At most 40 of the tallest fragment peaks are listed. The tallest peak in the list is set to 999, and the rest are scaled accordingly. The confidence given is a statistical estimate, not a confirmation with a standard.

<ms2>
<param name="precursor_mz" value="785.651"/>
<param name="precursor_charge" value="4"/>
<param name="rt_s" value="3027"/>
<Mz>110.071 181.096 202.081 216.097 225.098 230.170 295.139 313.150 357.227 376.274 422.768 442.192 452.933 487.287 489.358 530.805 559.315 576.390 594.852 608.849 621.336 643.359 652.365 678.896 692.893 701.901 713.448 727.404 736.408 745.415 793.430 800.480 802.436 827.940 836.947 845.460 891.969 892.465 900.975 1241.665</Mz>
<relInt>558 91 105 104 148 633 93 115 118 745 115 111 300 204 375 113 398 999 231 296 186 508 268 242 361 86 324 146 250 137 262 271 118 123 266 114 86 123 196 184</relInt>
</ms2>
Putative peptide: [+229.1629]-AGK[+229.1629]EESGVSVSNS[+79.9663]QPTNESHSIK[+229.1629] (prob. 0.55); else [+229.1629]-AGK[+229.1629]EESGVSVS[+79.9663]NSQPTNESHSIK[+229.1629] (prob. 0.30); else [+229.1629]-AGK[+229.1629]EESGVS[+79.9663]VSNSQPTNESHSIK[+229.1629] (prob. 0.15)
Protein match: Equilibrative nucleoside transporter 1 (SLC29A1, Q99808)
Residues: 261-283
Measured neutral mass: 3138.575 Da
Annotation (first sequence):
110.071	imm. H
202.081	internal SN
216.097	internal TN
225.098	internal SH
230.170	intact tag
295.139	internal PTN-H2O
313.150	internal PTN
357.227	y(4)++
376.274	y(1)+
422.768	b(4)++
442.192	internal PTNE
487.287	b(5)++
489.358	y(2)+
530.805	b(6)++
559.315	b(7)++
576.390	y(3)+
608.849	b(8)++
621.336	y(9)++
643.359	b(9)-H2O++
652.365	b(9)++
692.893	b(10)-H2O++
701.901	b(10)++
713.448	y(4)+
736.408	b(11)-H2O++
745.415	b(11)++
793.430	b(12)-H2O++
800.480	y(5)+
802.436	b(12)++
836.947	b(13)-H3PO4++
900.975	b(14)-H3PO4++
1241.665	y(9)+

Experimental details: Organism of origin: Homo sapiens. Enzyme: trypsin. Instrument used: Q Exactive.